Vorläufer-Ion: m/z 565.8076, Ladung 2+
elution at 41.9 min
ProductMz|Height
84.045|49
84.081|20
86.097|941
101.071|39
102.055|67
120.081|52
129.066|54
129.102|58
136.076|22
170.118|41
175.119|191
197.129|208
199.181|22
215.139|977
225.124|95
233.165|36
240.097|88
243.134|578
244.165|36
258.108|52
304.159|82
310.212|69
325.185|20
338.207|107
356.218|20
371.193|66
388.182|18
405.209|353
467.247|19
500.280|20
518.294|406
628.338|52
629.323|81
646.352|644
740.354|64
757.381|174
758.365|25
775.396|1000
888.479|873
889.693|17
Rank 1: EIIEQLTER (confidence 99%)
Calculated mass: 1129.5979 Da
Backbone bonds with an ion: 7 of 8
Source protein: Synaptobrevin (SMACR_02242, A0A8S8ZBN8)
Location: 97-105
Species: Sordaria macrospora
Measured neutral mass: 1129.601 Da
Order taken from the database: E1-I2
Explained peaks:
84.045  immonium E-H2O
86.097  immonium L/I
101.071  immonium Q
102.055  a_1
175.119  y_1
215.139  a_2
225.124  b_2-H2O
240.097  internal EQ-H2O
243.134  b_2
258.108  internal EQ
304.159  y_2
338.207  b_3-H2O
356.218  b_3
371.193  internal IEQ
388.182  y_3-NH3
405.209  y_3
467.247  b_4-H2O
500.280  y_4-H2O
518.294  y_4
628.338  y_5-H2O
629.323  y_5-NH3
646.352  y_5
757.381  y_6-H2O
758.365  y_6-NH3
775.396  y_6
888.479  y_7

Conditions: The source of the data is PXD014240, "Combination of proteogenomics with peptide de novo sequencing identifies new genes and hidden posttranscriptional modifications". In terms of species, the sample is from Sordaria macrospora. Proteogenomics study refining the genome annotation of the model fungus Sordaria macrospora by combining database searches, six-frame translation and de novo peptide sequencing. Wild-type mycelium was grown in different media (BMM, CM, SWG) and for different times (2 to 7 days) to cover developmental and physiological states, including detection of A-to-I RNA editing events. Recorded for this sample: strain: R19027 (wild type); genotype: wild type; genome: PRJNA391581; material: mycelium; time: 7 days; medium: BMM liquid medium; method: trypsin digestion, pH 8. Digested with trypsin.